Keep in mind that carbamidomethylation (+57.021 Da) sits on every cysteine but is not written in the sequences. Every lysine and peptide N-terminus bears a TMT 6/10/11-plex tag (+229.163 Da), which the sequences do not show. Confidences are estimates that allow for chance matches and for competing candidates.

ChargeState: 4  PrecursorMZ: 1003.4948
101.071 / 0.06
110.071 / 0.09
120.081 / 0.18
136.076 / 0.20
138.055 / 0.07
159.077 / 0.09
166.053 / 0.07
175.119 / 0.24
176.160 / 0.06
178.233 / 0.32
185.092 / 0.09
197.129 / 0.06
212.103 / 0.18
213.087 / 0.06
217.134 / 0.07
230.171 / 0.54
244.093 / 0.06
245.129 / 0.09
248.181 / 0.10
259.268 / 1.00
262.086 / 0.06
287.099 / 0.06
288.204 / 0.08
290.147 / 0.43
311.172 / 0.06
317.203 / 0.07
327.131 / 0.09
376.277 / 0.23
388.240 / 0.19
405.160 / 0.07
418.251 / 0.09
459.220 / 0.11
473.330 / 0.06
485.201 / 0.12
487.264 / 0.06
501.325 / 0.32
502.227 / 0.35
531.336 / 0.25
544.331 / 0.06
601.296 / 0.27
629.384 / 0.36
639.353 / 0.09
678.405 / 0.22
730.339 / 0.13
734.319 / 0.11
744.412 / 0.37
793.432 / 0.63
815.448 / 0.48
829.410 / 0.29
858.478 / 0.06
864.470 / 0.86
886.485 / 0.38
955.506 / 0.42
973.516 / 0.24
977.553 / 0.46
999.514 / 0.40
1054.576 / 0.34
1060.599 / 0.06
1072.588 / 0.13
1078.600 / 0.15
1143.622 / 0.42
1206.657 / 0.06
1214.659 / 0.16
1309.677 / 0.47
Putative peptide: STLFNAITQAGAESANYPFCTIDPNVGIVEVPDDR
Reliability: good, 90%
Modified residues: only the fixed ones | Elemental formula: C173[13C]4H273N44[15N]O59S | Monoisotopic mass: 4009.9571 Da | Error: -1.7 ppm | Explained intensity: 34% | Backbone bonds with an ion: 12 of 34 | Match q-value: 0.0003 | Order not fixed by the main ion series: N5-D23, P24-V26, G27-I28, P32-D33
Fragment matches: 101.07 (imm(Q)); 120.08 (imm(F)); 136.08 (imm(Y)); 175.12 (y1); 230.17 (intact tag); 290.15 (y2); 311.17 (PNV internal); 317.20 (b1); 327.13 (DPN internal); 405.16 (PFC internal); 418.25 (b2); 485.20 (y4-NH3); 502.23 (y4); 531.34 (b3); 601.30 (y5); 678.41 (b4); 730.34 (y6); 734.32 (PFCTID internal); 829.41 (y7); 999.51 (y9); 1060.60 (b8-NH3); 1309.68 (y12)

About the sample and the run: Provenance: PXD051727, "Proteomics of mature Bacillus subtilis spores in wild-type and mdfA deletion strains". Organism of origin: Bacillus subtilis PY79. The sample: strain: PY79; material: mature spores; extract: high pH reversed-phase peptide fraction; fraction: 4. Cleavage enzyme: trypsin. Acquisition instrument: Orbitrap Fusion.